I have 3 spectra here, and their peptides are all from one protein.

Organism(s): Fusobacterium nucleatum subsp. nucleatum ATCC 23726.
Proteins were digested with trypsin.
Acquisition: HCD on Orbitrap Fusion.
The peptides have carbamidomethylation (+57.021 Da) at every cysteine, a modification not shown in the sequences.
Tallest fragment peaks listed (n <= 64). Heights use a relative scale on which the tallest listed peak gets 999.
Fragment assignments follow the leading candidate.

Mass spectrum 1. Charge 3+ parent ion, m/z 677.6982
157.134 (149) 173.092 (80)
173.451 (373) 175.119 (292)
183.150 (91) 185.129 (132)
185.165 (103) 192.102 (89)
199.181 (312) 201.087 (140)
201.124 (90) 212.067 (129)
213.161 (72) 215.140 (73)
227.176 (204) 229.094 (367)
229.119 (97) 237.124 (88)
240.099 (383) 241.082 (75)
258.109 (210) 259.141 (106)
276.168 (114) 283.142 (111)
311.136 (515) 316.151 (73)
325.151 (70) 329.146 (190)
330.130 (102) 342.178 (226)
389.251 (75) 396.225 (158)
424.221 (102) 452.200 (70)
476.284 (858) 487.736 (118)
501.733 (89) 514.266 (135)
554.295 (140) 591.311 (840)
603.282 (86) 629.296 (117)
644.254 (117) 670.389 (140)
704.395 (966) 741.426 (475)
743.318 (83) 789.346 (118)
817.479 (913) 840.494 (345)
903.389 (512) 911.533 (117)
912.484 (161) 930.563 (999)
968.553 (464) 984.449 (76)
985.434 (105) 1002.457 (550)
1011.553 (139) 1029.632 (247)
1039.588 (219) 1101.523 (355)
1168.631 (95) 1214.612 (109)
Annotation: y(1) = 175.12 | int VI-CO = 185.17 | int IL-CO = 199.18 | int SL = 201.12 | int VI = 213.16 | int LT = 215.14 | int IL = 227.18 | int VE = 229.12 | y(2)-NH3 = 259.14 | y(2) = 276.17 | int LDS = 316.15 | y(3) = 389.25 | b(8)(2+) = 452.20 | y(4) = 476.28 | b(9)(2+) = 501.73 | y(5) = 591.31 | b(5) = 603.28 | y(6) = 704.40 | b(7) = 789.35 | y(7) = 817.48 | b(8) = 903.39 | y(8) = 930.56 | b(9)-H2O = 984.45 | b(9)-NH3 = 985.43 | b(9) = 1002.46 | y(9) = 1029.63 | b(10) = 1101.52 | b(11) = 1214.61
Putative peptide: MKVEDGENVVILLDSLTR (prob. 0.99)

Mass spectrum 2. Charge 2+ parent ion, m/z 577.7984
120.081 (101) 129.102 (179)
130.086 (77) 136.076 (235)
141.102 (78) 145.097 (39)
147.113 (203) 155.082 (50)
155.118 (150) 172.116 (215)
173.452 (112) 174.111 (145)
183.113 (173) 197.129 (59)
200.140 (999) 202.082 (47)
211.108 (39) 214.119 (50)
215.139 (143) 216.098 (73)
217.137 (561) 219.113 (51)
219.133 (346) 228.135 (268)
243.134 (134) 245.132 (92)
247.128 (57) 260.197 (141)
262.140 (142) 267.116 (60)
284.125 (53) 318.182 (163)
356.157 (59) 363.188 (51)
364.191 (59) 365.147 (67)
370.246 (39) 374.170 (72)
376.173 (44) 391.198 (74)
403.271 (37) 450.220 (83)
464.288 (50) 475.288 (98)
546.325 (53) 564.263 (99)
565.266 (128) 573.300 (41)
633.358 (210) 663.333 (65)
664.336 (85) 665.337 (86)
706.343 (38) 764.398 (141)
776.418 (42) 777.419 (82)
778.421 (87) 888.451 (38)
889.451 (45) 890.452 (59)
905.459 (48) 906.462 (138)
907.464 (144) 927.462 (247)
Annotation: y(1)-H2O = 129.10 | y(1)-NH3 = 130.09 | Y immonium = 136.08 | y(1) = 147.11 | a(2) = 200.14 | b(2)-NH3 = 211.11 | b(2) = 228.14 | y(2) = 260.20 | y(3)-H2O = 370.25 | b(3)-NH3 = 374.17 | b(3) = 391.20 | y(4) = 475.29 | y(5) = 546.33 | y(6) = 633.36 | y(7) = 764.40 | y(8) = 927.46
Putative peptide: NIYMSASQIK (prob. 0.99)

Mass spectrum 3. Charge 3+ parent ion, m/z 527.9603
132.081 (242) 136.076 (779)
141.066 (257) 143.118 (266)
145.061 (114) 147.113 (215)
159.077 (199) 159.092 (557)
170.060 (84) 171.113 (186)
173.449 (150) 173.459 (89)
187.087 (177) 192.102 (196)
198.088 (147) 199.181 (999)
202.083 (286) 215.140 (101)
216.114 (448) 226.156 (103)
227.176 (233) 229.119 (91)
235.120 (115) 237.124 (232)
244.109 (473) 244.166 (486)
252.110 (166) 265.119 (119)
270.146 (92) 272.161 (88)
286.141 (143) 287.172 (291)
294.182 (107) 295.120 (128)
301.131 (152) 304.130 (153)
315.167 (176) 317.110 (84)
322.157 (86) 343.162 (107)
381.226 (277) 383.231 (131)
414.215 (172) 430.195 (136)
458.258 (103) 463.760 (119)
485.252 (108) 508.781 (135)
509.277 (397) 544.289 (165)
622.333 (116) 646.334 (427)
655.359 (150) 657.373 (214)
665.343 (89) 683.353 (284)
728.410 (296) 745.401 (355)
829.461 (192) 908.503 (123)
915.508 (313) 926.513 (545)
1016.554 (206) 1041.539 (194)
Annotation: Y immonium = 136.08 | y(1) = 147.11 | a(2) = 199.18 | int SGG = 202.08 | y(2)-H2O = 226.16 | b(2) = 227.18 | y(2) = 244.17 | int PTA = 270.15 | int GID = 286.14 | int LSGG = 315.17 | int GGID = 343.16 | y(3) = 381.23 | int PTAL = 383.23 | int LYH = 414.22 | y(8)(2+) = 463.76 | int ALYH = 485.25 | y(4) = 544.29 | y(5) = 657.37 | int PTALYH = 683.35 | y(6) = 728.41 | y(7) = 829.46 | y(8)-H2O = 908.50 | y(8) = 926.51 | y(9) = 1041.54
Putative peptide: LLSGGIDPTALYHPK (prob. 0.99)
Probably co-isolated: GTGWYTGIVHNTFK (3+, m/z 527.60): b(2) = 159.08 | y(2) = 294.18 | y(4) = 509.28 | y(5) = 646.33 | y(6) = 745.40 | y(8) = 915.51 | y(9) = 1016.55

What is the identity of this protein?
Transcription termination factor Rho (rho, Q8RG42).

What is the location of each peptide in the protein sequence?
NIYMSASQIK (70-79), MKVEDGENVVILLDSLTR (242-259), LLSGGIDPTALYHPK (274-288).

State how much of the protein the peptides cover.
Out of 413 residues, 43; that is 10%.